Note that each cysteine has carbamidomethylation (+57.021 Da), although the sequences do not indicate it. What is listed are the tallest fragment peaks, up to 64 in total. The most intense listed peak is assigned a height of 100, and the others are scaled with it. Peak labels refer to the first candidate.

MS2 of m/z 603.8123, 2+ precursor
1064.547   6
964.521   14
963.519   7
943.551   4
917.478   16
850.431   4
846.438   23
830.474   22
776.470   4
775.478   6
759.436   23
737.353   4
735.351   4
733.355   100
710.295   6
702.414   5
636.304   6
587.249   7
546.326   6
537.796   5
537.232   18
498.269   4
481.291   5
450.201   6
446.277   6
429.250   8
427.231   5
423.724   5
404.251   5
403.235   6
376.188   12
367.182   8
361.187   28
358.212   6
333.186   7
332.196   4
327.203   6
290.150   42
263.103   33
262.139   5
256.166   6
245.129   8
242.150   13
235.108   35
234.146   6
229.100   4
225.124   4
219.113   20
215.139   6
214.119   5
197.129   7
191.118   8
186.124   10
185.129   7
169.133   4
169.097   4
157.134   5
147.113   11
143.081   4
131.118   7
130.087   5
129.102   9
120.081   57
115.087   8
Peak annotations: 115.087: a2+, 120.081: immonium F, 129.102: y1-H2O+, 130.087: y1-NH3+, 143.081: b2+, 147.113: y1+, 157.134: internal AL-CO, 169.133: internal PV-CO, 185.129: internal AL, 191.118: internal AF-CO, 197.129: internal PV, 219.113: internal AF, 262.139: y2+, 290.150: b3+, 332.196: internal FAL, 361.187: b4+, 367.182: y7++, 403.235: internal AFAL, 423.724: y8++, 429.250: internal FALP, 450.201: y4+, 537.232: y5+, 587.249: internal PVSGMD, 636.304: y6+, 733.355: y7+, 846.438: y8+, 917.478: y9+, 1064.547: y10+
Interpretation: AAFALPVSGMDK
Estimated probability: 0.99
Other candidates: none
Mods: none | Chemical formula: C54H87N13O16S | Matched intensity: 58% | Protein match: Peptidyl-prolyl cis-trans isomerase NIMA-interacting 4 (PIN4, Q9Y237) | Protein's organism: Homo sapiens | Measured neutral mass: 1205.610 Da | Residues the ladder does not order: G9-M10

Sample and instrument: Species of origin: Homo sapiens. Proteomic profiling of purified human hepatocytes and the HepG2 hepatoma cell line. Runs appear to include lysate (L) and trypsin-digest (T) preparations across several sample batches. Sample details: method: Q Exactive, LC-MS/MS. The method of fragmentation was HCD.